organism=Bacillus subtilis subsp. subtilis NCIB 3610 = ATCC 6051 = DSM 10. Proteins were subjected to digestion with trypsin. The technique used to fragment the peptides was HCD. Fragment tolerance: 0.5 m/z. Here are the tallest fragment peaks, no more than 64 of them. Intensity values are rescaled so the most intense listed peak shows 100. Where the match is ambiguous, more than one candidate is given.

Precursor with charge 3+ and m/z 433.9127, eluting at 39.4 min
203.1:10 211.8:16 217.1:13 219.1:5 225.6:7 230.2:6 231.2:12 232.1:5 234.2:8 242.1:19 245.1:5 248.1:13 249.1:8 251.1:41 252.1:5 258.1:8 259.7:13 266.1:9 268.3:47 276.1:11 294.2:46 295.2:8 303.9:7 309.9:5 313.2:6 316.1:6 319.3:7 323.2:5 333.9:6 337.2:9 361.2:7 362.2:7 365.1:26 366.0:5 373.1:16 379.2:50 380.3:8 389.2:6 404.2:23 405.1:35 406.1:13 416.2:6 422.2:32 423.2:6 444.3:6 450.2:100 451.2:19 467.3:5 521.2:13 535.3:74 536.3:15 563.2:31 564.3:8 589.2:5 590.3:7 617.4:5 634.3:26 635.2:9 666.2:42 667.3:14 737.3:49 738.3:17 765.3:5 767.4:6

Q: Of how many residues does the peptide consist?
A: 11 residues long.

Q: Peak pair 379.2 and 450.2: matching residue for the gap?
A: The distance between the peaks is 71.0, which fits the residue mass of alanine (A), 71.0.

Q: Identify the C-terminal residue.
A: K = lysine.

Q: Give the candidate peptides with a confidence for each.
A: IHQAIAMIQFK (confidence 0.99)

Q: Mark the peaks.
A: {"y(3)^2": 211.8, "b(4)^2": 225.6, "b(2)": 251.1, "y(4)^2": 268.3, "y(2)-H2O": 276.1, "y(2)": 294.2, "b(3)": 379.2, "b(3) iso1": 380.3, "y(3)-H2O": 404.2, "y(3)-NH3": 405.1, "y(3)-NH3 iso1": 406.1, "y(3)": 422.2, "y(3) iso1": 423.2, "b(4)": 450.2, "b(4) iso1": 451.2, "y(4)": 535.3, "y(4) iso1": 536.3, "b(5)": 563.2, "b(5) iso1": 564.3, "b(6)": 634.3, "b(6) iso1": 635.2, "y(5)": 666.2, "y(5) iso1": 667.3, "y(6)": 737.3, "y(6) iso1": 738.3, "b(7)": 765.3}

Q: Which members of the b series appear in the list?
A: b2, b3, b4, b5, b6 and b7.

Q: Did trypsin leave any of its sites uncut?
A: None.

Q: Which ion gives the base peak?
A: m/z 450.2 is assigned as b(4), that is, the first 4 residues (IHQA), charge 1+.